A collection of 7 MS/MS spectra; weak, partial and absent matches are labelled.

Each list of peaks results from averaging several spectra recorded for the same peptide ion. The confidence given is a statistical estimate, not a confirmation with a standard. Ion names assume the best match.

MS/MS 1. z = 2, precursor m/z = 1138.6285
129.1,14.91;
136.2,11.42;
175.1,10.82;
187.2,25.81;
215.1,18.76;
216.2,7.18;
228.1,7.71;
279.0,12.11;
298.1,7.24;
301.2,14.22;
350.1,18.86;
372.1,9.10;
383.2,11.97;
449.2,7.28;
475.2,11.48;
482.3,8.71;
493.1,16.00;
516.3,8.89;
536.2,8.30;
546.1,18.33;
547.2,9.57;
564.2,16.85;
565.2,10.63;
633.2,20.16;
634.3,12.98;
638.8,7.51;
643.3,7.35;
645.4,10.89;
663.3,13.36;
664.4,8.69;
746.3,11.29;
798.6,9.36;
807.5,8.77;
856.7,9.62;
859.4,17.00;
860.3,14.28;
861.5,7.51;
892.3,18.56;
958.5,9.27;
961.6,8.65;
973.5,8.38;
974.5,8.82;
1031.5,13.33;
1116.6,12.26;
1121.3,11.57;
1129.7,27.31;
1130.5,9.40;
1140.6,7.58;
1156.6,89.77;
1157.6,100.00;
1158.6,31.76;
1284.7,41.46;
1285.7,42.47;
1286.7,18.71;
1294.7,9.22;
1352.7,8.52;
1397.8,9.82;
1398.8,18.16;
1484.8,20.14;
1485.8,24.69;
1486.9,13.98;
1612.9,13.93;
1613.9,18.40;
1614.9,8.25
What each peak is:
175.1 y1
215.1 b2
350.1 a3
475.2 y5 or b4-18
493.1 b4
536.2 a5
546.1 b5-18
564.2 b5
633.2 y7
643.3 y13^2
645.4 b6-18
663.3 b6
746.3 y8
807.5 y16^2
859.4 y9
958.5 y10
973.5 b19^2
974.5 b9-18
1031.5 y20^2
1129.7 prec-18^2
1156.6 y12
1284.7 y13
1397.8 y14
1484.8 y15
1613.9 y16
1614.9 y16+i
Peptide: TLYDAVQ(deam)SIKPTVLIGTSGVGR
Match probability: 0.99

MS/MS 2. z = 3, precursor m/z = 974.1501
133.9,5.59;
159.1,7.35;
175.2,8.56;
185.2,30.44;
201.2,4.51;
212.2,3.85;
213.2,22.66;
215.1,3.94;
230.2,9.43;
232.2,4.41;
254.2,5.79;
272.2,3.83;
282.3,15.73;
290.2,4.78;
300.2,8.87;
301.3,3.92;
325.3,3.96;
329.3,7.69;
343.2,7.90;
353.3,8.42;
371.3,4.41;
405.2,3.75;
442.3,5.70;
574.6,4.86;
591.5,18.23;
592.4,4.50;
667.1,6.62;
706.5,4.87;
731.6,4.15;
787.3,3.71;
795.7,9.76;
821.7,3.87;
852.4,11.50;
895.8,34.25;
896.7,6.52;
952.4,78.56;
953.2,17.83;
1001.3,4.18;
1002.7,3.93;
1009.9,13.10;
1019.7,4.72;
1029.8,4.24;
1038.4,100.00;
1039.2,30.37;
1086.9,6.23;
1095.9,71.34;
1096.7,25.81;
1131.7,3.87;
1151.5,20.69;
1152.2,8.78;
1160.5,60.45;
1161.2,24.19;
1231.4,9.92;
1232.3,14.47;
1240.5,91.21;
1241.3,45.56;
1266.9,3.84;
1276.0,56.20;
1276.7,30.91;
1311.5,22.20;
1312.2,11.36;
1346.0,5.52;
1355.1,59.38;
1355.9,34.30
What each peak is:
175.2 y1
185.2 a2
213.2 b2
272.2 a3
282.3 b3-18
300.2 b3
343.2 a4
353.3 b4-18
371.3 b4
442.3 b5
591.5 y4
592.4 y4+i
667.1 y11^2
706.5 y5
795.7 y13^2
852.4 y14^2
895.8 y15^2
952.4 y16^2
1002.7 y8-17
1009.9 y17^2
1019.7 y8
1038.4 y18^2
1095.9 y19^2
1151.5 y20-18^2 or y20-17^2
1160.5 y20^2
1231.4 y21-18^2 or y21-17^2
1240.5 y21^2
1276.0 y22^2
1311.5 y23^2
1355.1 y24^2
Peptide: VLSAAC(cam)EDGDLSIQEAIEAIEDIFRR
Match probability: 0.99

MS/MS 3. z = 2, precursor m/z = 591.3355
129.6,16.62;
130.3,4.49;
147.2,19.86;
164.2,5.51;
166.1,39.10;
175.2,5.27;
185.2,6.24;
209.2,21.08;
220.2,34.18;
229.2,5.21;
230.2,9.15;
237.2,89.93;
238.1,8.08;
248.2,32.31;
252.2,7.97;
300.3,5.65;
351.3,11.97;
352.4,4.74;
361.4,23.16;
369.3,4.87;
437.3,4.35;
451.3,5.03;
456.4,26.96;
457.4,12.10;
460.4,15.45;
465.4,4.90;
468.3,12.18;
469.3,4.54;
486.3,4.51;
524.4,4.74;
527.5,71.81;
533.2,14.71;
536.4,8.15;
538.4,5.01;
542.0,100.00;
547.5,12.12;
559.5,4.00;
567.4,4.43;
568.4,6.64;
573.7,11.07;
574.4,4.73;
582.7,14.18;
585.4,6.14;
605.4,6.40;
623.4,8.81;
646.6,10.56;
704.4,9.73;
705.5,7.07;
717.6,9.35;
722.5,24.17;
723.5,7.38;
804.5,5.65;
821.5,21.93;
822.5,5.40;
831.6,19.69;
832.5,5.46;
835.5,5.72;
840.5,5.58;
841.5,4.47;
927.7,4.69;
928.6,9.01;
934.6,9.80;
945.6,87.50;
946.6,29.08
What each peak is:
147.2 y1
209.2 a2
230.2 y2-18
237.2 b2
248.2 y2
351.3 b3
361.4 y3
437.3 a4
460.4 y4
465.4 b4
536.4 b5
542.0 y10^2
559.5 y5
582.7 prec-18^2
605.4 b6-18
623.4 b6
646.6 y6
704.4 b7-18
717.6 y7
722.5 b7
723.5 b7+i
804.5 b8-17
821.5 b8
822.5 b8+i
831.6 y8
832.5 y8+i
927.7 y9-18
928.6 y9-17
934.6 b9
945.6 y9
946.6 y9+i
Peptide: VHNNASVVLTK
Match probability: 0.99

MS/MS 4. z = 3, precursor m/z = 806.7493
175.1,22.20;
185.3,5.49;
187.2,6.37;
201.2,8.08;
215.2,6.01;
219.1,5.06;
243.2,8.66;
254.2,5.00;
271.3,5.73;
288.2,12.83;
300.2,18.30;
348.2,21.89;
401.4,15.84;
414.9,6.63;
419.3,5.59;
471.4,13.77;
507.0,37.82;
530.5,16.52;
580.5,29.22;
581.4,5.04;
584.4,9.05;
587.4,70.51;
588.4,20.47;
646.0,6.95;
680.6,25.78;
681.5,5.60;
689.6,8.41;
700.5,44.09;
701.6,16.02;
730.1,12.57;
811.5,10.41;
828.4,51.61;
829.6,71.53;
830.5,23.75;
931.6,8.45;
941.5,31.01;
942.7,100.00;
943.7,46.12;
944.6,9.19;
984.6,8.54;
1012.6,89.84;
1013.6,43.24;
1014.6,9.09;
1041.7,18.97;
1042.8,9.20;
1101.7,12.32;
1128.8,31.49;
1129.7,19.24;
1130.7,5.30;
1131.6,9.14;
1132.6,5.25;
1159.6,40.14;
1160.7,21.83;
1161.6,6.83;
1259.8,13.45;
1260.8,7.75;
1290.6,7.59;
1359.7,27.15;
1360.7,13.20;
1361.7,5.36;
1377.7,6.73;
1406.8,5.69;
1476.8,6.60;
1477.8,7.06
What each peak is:
175.1 y1
201.2 y3^2
254.2 b2
271.3 y2-17
288.2 y2
401.4 y3
414.9 b7^2
471.4 b8^2
507.0 b9^2
530.5 y4
580.5 b10^2
584.4 b5
587.4 y5
588.4 y5+i
646.0 b11^2
680.6 b12-18^2
689.6 b12^2
700.5 y6
701.6 y6+i
730.1 b13-18^2
811.5 y7-18
828.4 b7
829.6 y7
830.5 y7+i
941.5 b8
942.7 y8
943.7 y8+i
984.6 a9
1012.6 b9
1013.6 b9+i
1041.7 y9
1042.8 y9+i
1128.8 y10
1129.7 y10+i
1131.6 y20^2
1159.6 b10
1160.7 b10+i
1259.8 y11
1260.8 y11+i
1290.6 b11
1359.7 b12-18
1360.7 b12-18+i
1377.7 b12
1406.8 y12
1476.8 b13
1477.8 y13
Peptide: RPTNDEDIAFMSVIELGELIR
Match probability: 0.99

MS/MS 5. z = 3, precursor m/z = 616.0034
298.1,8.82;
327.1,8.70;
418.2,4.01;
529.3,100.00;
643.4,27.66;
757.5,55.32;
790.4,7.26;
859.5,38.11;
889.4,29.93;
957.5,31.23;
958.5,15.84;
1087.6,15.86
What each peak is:
298.1 b3-18
529.3 y5
757.5 y7
889.4 b8
957.5 y9
958.5 y9+i
Peptide: SEVPAYLEVTDIAGLIR
Match probability: 0.60

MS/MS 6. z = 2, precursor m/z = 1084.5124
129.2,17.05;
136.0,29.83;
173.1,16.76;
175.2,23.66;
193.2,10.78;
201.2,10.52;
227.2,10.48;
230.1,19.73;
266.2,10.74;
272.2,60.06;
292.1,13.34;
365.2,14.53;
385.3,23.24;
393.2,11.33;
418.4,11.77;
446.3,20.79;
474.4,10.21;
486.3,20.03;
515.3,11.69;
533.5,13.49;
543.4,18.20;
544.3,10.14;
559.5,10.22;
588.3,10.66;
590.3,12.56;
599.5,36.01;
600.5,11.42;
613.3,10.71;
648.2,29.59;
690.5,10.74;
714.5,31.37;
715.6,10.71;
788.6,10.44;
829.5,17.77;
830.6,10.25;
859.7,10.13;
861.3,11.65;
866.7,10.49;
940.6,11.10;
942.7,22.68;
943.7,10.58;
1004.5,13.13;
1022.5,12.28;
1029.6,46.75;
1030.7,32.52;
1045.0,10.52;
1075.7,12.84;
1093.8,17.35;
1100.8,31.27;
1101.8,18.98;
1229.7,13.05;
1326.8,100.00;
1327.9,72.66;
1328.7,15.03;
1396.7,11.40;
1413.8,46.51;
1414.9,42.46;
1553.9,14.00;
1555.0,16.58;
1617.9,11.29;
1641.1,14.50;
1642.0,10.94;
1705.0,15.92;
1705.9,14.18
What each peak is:
173.1 b2
175.2 y1
230.1 b3
272.2 y2
365.2 a4
385.3 y3
393.2 b4
446.3 b5-18
486.3 y4
590.3 b7-18
599.5 y5
600.5 y5+i
714.5 y6
715.6 y6+i
829.5 y7
830.6 y7+i
942.7 y8
943.7 y8+i
1029.6 y9
1030.7 y9+i
1075.7 prec-18^2
1100.8 y10
1101.8 y10+i
1229.7 y11
1326.8 y12
1327.9 y12+i
1396.7 y13-17
1413.8 y13
1414.9 y13+i
1617.9 y15
1705.0 y16
1705.9 y16+i
Peptide: TAGYASGM(ox)SPEASLDDLTLPR
Match probability: 0.99

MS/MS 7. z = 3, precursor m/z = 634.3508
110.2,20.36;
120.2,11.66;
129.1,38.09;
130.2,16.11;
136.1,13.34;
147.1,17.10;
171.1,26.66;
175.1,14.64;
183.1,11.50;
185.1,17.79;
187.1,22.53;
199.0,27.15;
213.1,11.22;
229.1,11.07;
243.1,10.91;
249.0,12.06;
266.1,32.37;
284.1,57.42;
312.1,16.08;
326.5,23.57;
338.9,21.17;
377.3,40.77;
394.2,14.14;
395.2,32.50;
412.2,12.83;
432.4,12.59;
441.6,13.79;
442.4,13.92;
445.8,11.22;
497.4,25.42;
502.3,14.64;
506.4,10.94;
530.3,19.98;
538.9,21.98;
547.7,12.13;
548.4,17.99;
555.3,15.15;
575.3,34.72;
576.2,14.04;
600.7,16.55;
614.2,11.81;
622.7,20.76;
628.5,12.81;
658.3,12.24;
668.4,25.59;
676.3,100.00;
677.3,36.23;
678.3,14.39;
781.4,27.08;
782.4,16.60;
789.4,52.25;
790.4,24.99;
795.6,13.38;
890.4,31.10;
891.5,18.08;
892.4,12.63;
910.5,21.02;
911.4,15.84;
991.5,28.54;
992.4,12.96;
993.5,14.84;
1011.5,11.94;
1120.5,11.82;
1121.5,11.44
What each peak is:
129.1 y1-18
136.1 immonium Y
147.1 y1
171.1 a2
199.0 b2
266.1 y2-18
284.1 y2
312.1 b3
394.2 y3-18
395.2 y6^2 or y3-17
412.2 y3
445.8 y7^2
497.4 b9-18^2
506.4 b9^2
555.3 b5
575.3 y4
576.2 y4+i
628.5 prec-18^3
658.3 y5-18
668.4 b6
676.3 y5
677.3 y5+i
781.4 b7
782.4 b7+i
789.4 y6
790.4 y6+i
795.6 y13^2
890.4 y7
891.5 y7+i
910.5 b8
991.5 y8
992.4 y8+i
993.5 b9-18
1011.5 b9
1120.5 y9
Peptide: TPLKDLLETTLTYQHK
Match probability: 0.99

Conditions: Species of origin: Zea mays. Precursor fragmentation: HCD. Fragments were measured at unit resolution, so match them within 0.5 m/z.